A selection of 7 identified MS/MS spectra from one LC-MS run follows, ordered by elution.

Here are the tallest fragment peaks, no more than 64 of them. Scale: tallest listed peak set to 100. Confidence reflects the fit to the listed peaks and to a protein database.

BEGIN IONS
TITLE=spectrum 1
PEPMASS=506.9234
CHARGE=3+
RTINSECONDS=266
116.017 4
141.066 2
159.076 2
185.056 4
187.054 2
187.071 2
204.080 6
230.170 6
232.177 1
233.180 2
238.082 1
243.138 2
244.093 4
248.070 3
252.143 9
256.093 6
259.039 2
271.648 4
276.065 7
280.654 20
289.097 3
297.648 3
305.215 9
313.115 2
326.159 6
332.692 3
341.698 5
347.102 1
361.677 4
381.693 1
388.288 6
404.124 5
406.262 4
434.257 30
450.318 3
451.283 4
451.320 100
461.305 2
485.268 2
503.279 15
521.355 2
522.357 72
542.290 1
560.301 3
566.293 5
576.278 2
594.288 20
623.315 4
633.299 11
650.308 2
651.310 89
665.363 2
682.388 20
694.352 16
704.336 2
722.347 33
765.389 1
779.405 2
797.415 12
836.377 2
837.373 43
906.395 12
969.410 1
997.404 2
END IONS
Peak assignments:
mz,ion
451.320,y1
522.357,y2
682.388,y3
341.698,y3²⁺
797.415,y4
434.257,b1
594.288,b2
651.310,b3
722.347,b4
837.373,b5
997.404,b6
665.363,y3-NH3
779.405,y4-H2O
576.278,b2-H2O
633.299,b3-H2O
704.336,b4-H2O
406.262,a1
566.293,a2
623.315,a3
694.352,a4
969.410,a6
159.076,int. AD-CO
187.071,int. AD
244.093,int. GAD
248.070,int. DC[Carbamidomethyl]-CO
276.065,int. DC[Carbamidomethyl]
289.097,int. C[Carbamidomethyl]GA
347.102,int. ADC[Carbamidomethyl]
404.124,int. C[Carbamidomethyl]GAD
305.215,tag ion
Possible identities:
- [TMTpro]-EC[Carbamidomethyl]GADC[Carbamidomethyl]AK[TMTpro] [firm]
Molecular formula: C49[13C]14H105N13[15N]4O21S2 | Cleavages seen: 7 of 7

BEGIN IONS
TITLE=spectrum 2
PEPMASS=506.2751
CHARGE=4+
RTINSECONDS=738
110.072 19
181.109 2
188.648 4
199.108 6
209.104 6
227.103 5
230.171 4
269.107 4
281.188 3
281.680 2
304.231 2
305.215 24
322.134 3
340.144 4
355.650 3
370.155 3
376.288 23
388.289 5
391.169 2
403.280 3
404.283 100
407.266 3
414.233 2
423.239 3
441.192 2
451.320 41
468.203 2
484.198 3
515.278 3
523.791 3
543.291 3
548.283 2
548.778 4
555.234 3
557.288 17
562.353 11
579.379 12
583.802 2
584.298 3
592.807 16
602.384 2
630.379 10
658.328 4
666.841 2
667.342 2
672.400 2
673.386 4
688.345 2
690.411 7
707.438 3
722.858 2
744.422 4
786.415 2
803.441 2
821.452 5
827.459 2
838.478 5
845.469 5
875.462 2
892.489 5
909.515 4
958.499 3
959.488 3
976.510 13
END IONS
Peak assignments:
mz,ion
451.320,y1
579.379,y2
707.438,y3
838.478,y4
909.515,y5
523.791,y6²⁺
404.283,b1
630.379,b3
744.422,b4
845.469,b5
976.510,b6
557.288,b7²⁺
592.807,b8²⁺
658.328,b9²⁺
562.353,y2-NH3
281.680,y2-NH3²⁺
690.411,y3-NH3
821.452,y4-NH3
892.489,y5-NH3
515.278,y6-NH3²⁺
688.345,y9-NH3²⁺
827.459,b5-H2O
958.499,b6-H2O
959.488,b6-NH3
548.283,b7-H2O²⁺
548.778,b7-NH3²⁺
583.802,b8-H2O²⁺
584.298,b8-NH3²⁺
376.288,a1
602.384,a3
181.109,int. HA-CO
199.108,int. PE-CO
209.104,int. HA
227.103,int. PE
269.107,int. MH
340.144,int. MHA
370.155,int. TMH
441.192,int. TMHA
468.203,int. HAMQ
484.198,int. NTMH
110.072,imm(H)
305.215,tag ion
Possible identities:
- [TMTpro]-VPENTMHAMQQK[TMTpro] [firm]
Molecular formula: C74[13C]14H146N20[15N]4O25S2 | Cleavages seen: 10 of 11

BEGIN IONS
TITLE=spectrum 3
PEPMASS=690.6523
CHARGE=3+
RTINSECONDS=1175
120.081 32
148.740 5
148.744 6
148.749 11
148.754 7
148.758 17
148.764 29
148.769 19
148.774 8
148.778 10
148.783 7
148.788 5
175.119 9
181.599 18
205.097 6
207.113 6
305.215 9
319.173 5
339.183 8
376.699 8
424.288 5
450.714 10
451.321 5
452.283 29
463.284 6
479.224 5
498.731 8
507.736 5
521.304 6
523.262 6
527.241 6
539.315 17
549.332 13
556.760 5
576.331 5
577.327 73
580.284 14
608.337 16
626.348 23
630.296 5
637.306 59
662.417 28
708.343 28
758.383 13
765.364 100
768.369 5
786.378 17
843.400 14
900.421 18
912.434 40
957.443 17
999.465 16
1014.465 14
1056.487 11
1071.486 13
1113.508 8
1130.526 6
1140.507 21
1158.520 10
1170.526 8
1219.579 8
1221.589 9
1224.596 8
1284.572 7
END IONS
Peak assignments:
mz,ion
175.119,y1
319.173,y3
523.262,y5
580.284,y6
637.306,y7
708.343,y8
765.364,y9
912.434,y10
999.465,y11
1056.487,y12
1113.508,y13
1170.526,y14
1284.572,y16
452.283,b1
539.315,b2
626.348,b3
786.378,b4
843.400,b5
900.421,b6
957.443,b7
1014.465,b8
1071.486,b9
1158.520,b10
521.304,b2-H2O
608.337,b3-H2O
768.369,b4-H2O
1140.507,b10-H2O
424.288,a1
758.383,a4
1130.526,a10
205.097,int. FG
120.081,imm(F)
305.215,tag ion
Possible identities:
- [TMTpro]-FSSC[Carbamidomethyl]GGGGGSFGAGGGFGSR [firm]
Molecular formula: C81[13C]7H129N25[15N]2O29S | Cleavages seen: 17 of 19

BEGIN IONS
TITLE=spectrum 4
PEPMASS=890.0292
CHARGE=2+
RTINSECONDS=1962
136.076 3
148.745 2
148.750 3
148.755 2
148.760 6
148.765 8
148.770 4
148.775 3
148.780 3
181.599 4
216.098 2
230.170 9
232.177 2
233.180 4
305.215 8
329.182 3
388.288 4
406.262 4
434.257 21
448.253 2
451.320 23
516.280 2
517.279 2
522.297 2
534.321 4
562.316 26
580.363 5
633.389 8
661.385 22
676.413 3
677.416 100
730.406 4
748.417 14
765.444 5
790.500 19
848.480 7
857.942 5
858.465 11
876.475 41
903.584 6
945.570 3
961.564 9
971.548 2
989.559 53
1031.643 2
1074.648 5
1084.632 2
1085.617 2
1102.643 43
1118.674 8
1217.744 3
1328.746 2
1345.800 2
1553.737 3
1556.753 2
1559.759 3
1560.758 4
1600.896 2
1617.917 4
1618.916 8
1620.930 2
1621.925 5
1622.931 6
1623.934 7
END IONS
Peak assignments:
mz,ion
451.320,y1
580.363,y2
677.416,y3
790.500,y4
903.584,y5
1031.643,y6
1118.674,y7
1217.744,y8
1345.800,y9
434.257,b1
562.316,b2
661.385,b3
748.417,b4
876.475,b5
989.559,b6
1102.643,b7
1328.746,b9
730.406,b4-H2O
858.465,b5-H2O
971.548,b6-H2O
1084.632,b7-H2O
1085.617,b7-NH3
406.262,a1
534.321,a2
633.389,a3
848.480,a5
961.564,a6
1074.648,a7
216.098,int. SQ
329.182,int. SQL
305.215,tag ion
Possible identities:
- [TMTpro]-EQVSQLLPEK[TMTpro] [firm]
Molecular formula: C67[13C]14H137N15[15N]4O24 | Cleavages seen: 9 of 9

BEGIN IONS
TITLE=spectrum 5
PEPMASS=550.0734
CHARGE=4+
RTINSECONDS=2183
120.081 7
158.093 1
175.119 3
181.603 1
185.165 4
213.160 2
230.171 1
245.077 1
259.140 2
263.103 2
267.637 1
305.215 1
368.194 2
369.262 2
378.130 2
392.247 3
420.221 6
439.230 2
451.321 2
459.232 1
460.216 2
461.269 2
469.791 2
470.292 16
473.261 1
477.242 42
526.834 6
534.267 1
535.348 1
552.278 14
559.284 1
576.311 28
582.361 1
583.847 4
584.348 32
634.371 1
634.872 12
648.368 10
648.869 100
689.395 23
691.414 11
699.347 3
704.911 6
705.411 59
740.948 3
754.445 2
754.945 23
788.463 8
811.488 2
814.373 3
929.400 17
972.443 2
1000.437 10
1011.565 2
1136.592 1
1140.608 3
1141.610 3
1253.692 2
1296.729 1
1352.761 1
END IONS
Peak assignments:
mz,ion
175.119,y1
420.221,y4
477.242,y5
576.311,y6
689.395,y7
788.463,y8
369.262,b1²⁺
470.292,b3²⁺
526.834,b4²⁺
584.348,b5²⁺
1296.729,b6
648.869,b6²⁺
705.411,b7²⁺
754.945,b8²⁺
811.488,b9²⁺
158.093,y1-NH3
259.140,y2-NH3
459.232,y5-H2O
460.216,y5-NH3
559.284,y6-NH3
185.165,int. IV-CO
213.160,int. IV
245.077,int. DE
305.215,tag ion
Possible identities:
- [TMTpro]-K[TMTpro]SDIDEIVLVGGSTR [firm]
Molecular formula: C83[13C]14H167N21[15N]4O31 | Cleavages seen: 11 of 14

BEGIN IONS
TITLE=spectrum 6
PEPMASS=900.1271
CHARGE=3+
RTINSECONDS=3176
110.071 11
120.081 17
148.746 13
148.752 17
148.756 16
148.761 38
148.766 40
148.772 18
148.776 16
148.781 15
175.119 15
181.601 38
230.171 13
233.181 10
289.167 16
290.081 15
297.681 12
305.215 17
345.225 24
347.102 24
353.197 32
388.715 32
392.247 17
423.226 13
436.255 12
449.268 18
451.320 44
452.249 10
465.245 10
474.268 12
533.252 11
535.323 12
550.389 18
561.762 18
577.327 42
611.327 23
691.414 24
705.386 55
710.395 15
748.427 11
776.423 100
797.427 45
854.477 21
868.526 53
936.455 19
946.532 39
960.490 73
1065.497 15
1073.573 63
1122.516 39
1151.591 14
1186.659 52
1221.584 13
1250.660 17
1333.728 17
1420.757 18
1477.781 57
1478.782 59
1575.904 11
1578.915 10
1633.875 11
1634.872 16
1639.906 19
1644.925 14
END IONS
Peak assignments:
mz,ion
175.119,y1
345.225,y3
474.268,y4
611.327,y5
710.395,y6
797.427,y7
960.490,y8
1073.573,y9
1186.659,y10
1333.728,y11
1420.757,y12
1477.781,y13
1633.875,y15
392.247,b1
449.268,b2
577.327,b3
705.386,b4
776.423,b5
936.455,b6
1065.497,b7
1122.516,b8
1221.584,b9
748.427,a5
290.081,int. C[Carbamidomethyl]E
347.102,int. C[Carbamidomethyl]EG
110.071,imm(H)
120.081,imm(F)
305.215,tag ion
1478.782,y13 isotope
1634.872,y15 isotope
Possible identities:
- [TMTpro]-SGQQAC[Carbamidomethyl]EGVGSFLLYSVHEGIR [firm]
Molecular formula: C111[13C]7H185N31[15N]2O37S | Cleavages seen: 20 of 21

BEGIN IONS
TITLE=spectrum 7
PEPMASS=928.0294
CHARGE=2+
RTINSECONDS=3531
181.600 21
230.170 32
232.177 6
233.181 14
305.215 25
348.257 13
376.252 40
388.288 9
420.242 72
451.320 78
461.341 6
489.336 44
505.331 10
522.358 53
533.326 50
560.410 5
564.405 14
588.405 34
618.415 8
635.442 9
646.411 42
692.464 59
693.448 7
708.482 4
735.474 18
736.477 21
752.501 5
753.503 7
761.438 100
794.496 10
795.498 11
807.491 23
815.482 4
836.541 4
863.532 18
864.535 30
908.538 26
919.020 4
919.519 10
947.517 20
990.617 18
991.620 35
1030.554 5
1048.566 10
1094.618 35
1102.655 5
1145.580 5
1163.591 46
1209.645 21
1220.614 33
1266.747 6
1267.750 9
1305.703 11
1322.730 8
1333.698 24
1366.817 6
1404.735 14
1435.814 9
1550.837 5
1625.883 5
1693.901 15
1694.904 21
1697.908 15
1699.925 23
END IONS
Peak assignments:
mz,ion
451.320,y1
522.358,y2
635.442,y3
692.464,y4
807.491,y5
908.538,y6
1094.618,y7
1209.645,y8
1322.730,y9
1435.814,y10
420.242,b1
533.326,b2
646.411,b3
761.438,b4
947.517,b5
1048.566,b6
1163.591,b7
1220.614,b8
1333.698,b9
1404.735,b10
1305.703,y9-NH3
1030.554,b6-H2O
1145.580,b7-H2O
505.331,a2
618.415,a3
919.020,precursor-H2O²⁺
919.519,precursor-NH3²⁺
305.215,tag ion
Possible identities:
- [TMTpro]-DLIDWTDGIAK[TMTpro] [firm]
Molecular formula: C72[13C]14H137N15[15N]4O25 | Cleavages seen: 10 of 10

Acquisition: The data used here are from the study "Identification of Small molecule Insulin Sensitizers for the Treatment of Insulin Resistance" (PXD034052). The sample derives from Mus musculus. Experimental condition: multiplex: pooled TMTpro-16plex channels of mixed experimental conditions. Digestion: trypsin. The peptide ions were fragmented by HCD; the mass spectrometer was Orbitrap Eclipse.